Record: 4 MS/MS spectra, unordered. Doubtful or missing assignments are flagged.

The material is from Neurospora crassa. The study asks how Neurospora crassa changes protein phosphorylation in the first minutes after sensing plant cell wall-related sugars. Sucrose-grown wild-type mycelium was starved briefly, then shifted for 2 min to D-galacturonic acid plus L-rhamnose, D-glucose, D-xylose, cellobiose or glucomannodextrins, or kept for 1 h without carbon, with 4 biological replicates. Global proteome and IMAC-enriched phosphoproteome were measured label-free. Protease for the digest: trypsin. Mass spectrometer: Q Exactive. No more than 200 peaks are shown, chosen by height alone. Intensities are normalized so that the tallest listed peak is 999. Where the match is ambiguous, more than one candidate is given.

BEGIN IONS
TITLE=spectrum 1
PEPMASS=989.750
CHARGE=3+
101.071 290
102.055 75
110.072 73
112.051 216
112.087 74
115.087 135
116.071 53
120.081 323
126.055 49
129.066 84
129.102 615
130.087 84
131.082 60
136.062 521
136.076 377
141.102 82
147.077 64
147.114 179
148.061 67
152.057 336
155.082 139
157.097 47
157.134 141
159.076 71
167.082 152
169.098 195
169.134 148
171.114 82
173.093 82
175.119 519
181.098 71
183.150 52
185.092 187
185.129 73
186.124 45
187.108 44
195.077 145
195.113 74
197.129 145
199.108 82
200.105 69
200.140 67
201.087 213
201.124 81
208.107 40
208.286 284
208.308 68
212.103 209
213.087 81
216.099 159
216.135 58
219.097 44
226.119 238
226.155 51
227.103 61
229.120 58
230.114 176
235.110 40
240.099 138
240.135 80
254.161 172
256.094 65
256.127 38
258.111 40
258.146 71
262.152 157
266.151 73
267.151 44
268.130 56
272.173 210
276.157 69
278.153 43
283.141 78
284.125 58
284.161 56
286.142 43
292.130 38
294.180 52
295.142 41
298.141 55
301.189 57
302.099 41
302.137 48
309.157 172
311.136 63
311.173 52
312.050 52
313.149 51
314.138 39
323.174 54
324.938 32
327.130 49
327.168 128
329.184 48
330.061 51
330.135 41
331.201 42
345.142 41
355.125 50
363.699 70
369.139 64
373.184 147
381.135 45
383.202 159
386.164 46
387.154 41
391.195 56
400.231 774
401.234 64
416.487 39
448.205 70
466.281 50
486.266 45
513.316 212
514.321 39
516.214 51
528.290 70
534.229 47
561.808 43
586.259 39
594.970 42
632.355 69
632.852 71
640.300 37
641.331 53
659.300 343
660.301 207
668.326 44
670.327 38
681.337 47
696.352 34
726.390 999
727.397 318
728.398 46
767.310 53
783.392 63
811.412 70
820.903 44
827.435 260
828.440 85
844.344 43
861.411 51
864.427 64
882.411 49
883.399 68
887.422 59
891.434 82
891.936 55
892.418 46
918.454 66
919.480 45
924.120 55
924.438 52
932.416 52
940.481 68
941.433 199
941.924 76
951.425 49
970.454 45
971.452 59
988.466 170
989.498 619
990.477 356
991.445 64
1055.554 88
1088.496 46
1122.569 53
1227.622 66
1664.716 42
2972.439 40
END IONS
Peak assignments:
| m/z | ion |
|---|---|
| 175.12 | y(1) +R |
| 400.23 | y(4) +PGA |
| 528.29 | y(5) +Q |
| 726.39 | y(7) +PT |
| 363.70 | y(7)²⁺ |
| 827.44 | y(8) +T |
| 1055.55 | y(10) +DL |
| 230.11 | b(2) +QT |
| 383.20 | y(4)-NH3 |
| 212.10 | b(2)-H2O |
| 213.09 | b(2)-NH3 |
| 386.16 | b(4)-H3PO4 |
| 101.07 | a(1) |
| 226.12 | internal PGA |
| 283.14 | internal QPG |
| 298.14 | internal APE |
| 302.10 | internal DAD |
| 309.16 | internal PTQ-H2O |
| 314.14 | internal PES |
| 327.13 | internal ESQ-H2O |
| 327.17 | internal PTQ |
| 345.14 | internal ESQ |
| 102.06 | imm(E) |
| 112.09 | imm(R-NH3) |
| 120.08 | imm(F) |
| 136.08 | imm(Y) |
| 401.23 | y(4) 13C |
| 727.40 | y(7) 13C |
| 728.40 | y(7) 13C2 |
| 828.44 | y(8) 13C |
First choice: QTSS[Phospho]FYAPESQSDTDADDLTPTQPGAR isolated at M+2
Estimated confidence: doubtful, 35%
Other candidates: QTS[Phospho]SFYAPESQSDTDADDLTPTQPGAR isolated at M+2, doubtful, 30%; QTSSFY[Phospho]APESQSDTDADDLTPTQPGAR isolated at M+2, doubtful, 20%
Organism: Neurospora crassa

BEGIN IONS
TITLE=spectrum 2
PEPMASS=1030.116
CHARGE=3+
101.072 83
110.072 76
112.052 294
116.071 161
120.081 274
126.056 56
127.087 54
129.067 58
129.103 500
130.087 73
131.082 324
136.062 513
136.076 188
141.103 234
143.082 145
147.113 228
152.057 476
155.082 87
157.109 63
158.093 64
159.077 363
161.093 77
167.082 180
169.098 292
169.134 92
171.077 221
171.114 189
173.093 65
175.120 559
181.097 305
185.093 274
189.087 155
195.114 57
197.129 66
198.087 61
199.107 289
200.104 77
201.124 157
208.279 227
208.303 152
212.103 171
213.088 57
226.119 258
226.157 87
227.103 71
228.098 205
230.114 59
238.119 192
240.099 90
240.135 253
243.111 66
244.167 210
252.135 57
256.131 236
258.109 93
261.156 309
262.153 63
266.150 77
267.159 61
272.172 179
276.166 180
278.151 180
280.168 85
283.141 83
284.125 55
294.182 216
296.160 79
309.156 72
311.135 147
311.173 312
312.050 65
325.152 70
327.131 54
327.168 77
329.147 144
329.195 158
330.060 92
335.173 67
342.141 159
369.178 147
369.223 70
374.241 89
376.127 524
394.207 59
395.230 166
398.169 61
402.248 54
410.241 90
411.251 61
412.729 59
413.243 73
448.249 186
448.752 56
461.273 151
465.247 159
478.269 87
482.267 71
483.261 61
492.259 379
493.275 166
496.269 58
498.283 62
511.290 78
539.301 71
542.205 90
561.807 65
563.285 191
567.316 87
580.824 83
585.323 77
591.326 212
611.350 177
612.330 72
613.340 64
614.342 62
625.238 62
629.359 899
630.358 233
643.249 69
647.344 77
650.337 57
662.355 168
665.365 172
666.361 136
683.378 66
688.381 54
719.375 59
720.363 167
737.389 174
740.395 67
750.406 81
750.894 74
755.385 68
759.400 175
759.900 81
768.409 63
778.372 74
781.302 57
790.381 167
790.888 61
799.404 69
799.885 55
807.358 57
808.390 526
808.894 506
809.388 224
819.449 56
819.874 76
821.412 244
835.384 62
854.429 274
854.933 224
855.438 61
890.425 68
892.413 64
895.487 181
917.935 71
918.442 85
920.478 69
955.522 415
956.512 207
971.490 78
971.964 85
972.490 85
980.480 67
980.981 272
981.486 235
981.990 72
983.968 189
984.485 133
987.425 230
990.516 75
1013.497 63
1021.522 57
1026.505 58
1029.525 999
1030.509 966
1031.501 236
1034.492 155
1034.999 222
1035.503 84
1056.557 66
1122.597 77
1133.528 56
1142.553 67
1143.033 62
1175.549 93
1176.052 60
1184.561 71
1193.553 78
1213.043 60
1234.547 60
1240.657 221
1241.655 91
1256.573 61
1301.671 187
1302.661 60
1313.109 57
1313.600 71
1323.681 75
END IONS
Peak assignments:
| m/z | ion |
|---|---|
| 175.12 | y(1) +R |
| 492.26 | y(4) +PYG |
| 591.33 | y(5) +V |
| 720.36 | y(6) +E |
| 821.41 | y(7) +T |
| 920.48 | y(8) +V |
| 1021.52 | y(9) +T |
| 854.43 | y(16)²⁺ |
| 983.97 | y(19)²⁺ +GSD |
| 1034.49 | y(20)²⁺ +T |
| 159.08 | b(2) +SA |
| 157.11 | y(1)-H2O |
| 158.09 | y(1)-NH3 |
| 238.12 | y(4)-NH3²⁺ |
| 1133.53 | y(22)-H2O²⁺ |
| 228.10 | b(3)-H2O |
| 329.15 | b(4)-H2O |
| 131.08 | a(2) |
| 136.08 | imm(Y) |
| 854.93 | y(16)²⁺ 13C |
| 855.44 | y(16)²⁺ 13C2 |
| 1035.00 | y(20)²⁺ 13C |
| 1035.50 | y(20)²⁺ 13C2 |
First choice: SASTSS[Phospho]TTSETGSDRPMGSASTVTEVPYGR isolated at M+2
Estimated confidence: doubtful, 20%
Other candidates: SASTSSTTS[Phospho]ETGSDRPMGSASTVTEVPYGR isolated at M+2, doubtful, 15%; SASTSST[Phospho]TSETGSDRPMGSASTVTEVPYGR isolated at M+2, doubtful, 15%; SASTS[Phospho]STTSETGSDRPMGSASTVTEVPYGR isolated at M+2, doubtful, 10%

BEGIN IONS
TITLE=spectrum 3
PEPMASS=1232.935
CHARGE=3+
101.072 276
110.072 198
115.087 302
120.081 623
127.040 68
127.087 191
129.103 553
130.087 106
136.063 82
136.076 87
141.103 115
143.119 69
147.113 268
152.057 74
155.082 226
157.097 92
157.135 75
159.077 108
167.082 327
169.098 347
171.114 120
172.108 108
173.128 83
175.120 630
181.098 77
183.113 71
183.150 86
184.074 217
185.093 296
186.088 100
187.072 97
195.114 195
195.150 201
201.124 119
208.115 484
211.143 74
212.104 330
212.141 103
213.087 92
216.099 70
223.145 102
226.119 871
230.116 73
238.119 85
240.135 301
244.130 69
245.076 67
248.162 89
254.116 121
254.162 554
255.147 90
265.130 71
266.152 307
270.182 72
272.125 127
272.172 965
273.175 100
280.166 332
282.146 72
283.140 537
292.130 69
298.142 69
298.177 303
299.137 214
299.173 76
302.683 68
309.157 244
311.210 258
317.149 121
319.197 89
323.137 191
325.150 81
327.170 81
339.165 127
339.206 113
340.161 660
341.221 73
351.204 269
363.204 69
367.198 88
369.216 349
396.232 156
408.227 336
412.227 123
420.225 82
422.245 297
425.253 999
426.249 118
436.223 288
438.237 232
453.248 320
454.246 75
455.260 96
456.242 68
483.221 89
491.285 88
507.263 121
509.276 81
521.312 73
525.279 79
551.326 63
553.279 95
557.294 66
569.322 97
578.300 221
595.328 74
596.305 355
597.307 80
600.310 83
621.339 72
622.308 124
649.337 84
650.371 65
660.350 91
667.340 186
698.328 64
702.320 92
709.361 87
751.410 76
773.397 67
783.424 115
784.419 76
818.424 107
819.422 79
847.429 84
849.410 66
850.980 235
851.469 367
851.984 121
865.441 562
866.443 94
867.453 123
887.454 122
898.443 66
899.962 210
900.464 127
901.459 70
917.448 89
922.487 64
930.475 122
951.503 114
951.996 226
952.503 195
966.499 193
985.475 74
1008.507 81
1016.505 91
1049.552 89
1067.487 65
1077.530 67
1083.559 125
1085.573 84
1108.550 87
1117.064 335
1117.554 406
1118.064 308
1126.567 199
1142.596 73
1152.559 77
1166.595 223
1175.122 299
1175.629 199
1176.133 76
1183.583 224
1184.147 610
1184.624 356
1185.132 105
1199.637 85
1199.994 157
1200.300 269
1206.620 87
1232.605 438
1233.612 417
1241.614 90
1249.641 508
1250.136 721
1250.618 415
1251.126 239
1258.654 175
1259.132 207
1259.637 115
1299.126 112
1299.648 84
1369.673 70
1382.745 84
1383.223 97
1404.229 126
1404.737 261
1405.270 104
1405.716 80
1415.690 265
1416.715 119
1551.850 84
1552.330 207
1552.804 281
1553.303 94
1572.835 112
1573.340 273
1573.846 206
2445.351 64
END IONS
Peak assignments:
| m/z | ion |
|---|---|
| 147.11 | y(1) +K |
| 248.16 | y(2) +T |
| 319.20 | y(3) +A |
| 491.29 | y(5) +TA |
| 865.44 | y(8) +PYN |
| 966.50 | y(9) +T |
| 1415.69 | y(13) |
| 159.08 | b(2) +AS |
| 230.12 | b(3) +A |
| 317.15 | b(4) +S |
| 129.10 | y(1)-H2O |
| 130.09 | y(1)-NH3 |
| 847.43 | y(8)-H2O |
| 1077.53 | y(10)-NH3 |
| 1117.06 | y(21)-H3PO4²⁺ |
| 1152.56 | y(22)-H3PO4²⁺ |
| 1249.64 | y(24)-H3PO4²⁺ |
| 212.10 | b(3)-H2O |
| 299.14 | b(4)-H2O |
| 483.22 | b(6)-H2O |
| 596.31 | b(7)-H2O |
| 667.34 | b(8)-H2O |
| 867.45 | b(10)-H2O |
| 101.07 | imm(Q) |
| 110.07 | imm(H) |
| 136.08 | imm(Y) |
| 597.31 | b(7)-H2O 13C |
| 866.44 | y(8) 13C |
| 1250.14 | y(24)-H3PO4²⁺ 13C |
First choice: ASASPSIASLVDPPAPPNIMS[Phospho]PVPSHQTPYNTAATK isolated at M+2
Estimated confidence: tentative, 55%
Other candidates: none

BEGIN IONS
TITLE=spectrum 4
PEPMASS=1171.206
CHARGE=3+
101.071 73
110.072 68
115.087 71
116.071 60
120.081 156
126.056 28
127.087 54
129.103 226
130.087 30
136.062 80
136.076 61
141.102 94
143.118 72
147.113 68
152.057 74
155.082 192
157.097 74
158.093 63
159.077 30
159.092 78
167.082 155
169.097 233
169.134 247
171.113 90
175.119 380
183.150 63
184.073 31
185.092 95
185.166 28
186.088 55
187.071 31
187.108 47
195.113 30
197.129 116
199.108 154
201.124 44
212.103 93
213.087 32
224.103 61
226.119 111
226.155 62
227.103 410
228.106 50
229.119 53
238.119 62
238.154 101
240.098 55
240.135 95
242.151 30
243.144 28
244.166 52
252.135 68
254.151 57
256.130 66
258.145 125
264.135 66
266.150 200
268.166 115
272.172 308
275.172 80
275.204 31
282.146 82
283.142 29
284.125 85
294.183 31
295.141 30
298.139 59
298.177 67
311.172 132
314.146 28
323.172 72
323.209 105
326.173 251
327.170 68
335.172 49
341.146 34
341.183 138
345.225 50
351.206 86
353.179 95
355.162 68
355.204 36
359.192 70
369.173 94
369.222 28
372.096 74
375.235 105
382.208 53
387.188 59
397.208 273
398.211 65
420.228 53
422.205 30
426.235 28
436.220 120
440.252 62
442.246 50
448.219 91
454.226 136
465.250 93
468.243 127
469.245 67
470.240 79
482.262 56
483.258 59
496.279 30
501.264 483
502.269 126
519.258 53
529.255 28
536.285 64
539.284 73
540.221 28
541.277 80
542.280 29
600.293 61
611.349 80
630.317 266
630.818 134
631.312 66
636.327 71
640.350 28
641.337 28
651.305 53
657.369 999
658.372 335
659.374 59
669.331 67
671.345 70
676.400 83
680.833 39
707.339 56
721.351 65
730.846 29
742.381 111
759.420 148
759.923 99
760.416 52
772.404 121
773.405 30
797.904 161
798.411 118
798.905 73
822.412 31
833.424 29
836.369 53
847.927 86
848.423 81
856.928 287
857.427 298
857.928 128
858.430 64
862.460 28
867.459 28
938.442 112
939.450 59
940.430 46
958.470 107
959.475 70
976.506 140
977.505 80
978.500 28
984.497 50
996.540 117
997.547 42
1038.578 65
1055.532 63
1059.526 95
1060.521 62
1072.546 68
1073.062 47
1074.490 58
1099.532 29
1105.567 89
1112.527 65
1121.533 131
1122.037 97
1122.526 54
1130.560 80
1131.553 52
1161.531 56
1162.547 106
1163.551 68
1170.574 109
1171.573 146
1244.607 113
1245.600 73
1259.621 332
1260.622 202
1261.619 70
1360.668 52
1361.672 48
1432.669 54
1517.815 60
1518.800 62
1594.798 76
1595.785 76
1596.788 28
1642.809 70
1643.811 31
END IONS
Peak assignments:
| m/z | ion |
|---|---|
| 175.12 | y(1) +R |
| 345.23 | y(3) +GI |
| 657.37 | y(6) +PSQ |
| 958.47 | y(8) +WD |
| 1059.53 | y(9) +T |
| 1130.56 | y(10) +A |
| 1244.61 | y(11) +N |
| 1594.80 | y(15) |
| 797.90 | y(15)²⁺ |
| 372.10 | b(3) +FGS[Phospho] |
| 158.09 | y(1)-NH3 |
| 470.24 | b(5)-H3PO4 |
| 541.28 | b(6)-H3PO4 |
| 669.33 | b(7)-H3PO4 |
| 252.14 | internal PGP |
| 254.15 | internal GPV |
| 268.17 | internal PVA |
| 283.14 | internal GQP |
| 311.17 | internal PVN |
| 314.15 | internal QGQ |
| 351.21 | internal PGPV |
| 382.21 | internal PVNA |
| 465.25 | internal PGPVN |
| 483.26 | internal PVNAT |
| 536.29 | internal PGPVNA |
| 101.07 | imm(Q) |
| 110.07 | imm(H) |
| 120.08 | imm(F) |
| 159.09 | imm(W) |
| 542.28 | b(6)-H3PO4 13C |
| 658.37 | y(6) 13C |
| 659.37 | y(6) 13C2 |
| 798.41 | y(15)²⁺ 13C |
| 959.48 | y(8) 13C |
| 1060.52 | y(9) 13C |
| 1245.60 | y(11) 13C |
First choice: FGS[Phospho]PVAQGQQHQQEQGQPGPVNATWDPSQGIR isolated at M+2
Estimated confidence: fairly confident, 90%
Other candidates: none
Calculated mass: 3508.5910 Da; Cleavages seen: 9 of 31; Order not shown by the fragments: F1-S3, P4-Q17, P18-V21, W25-D26, P27-Q29, G30-I31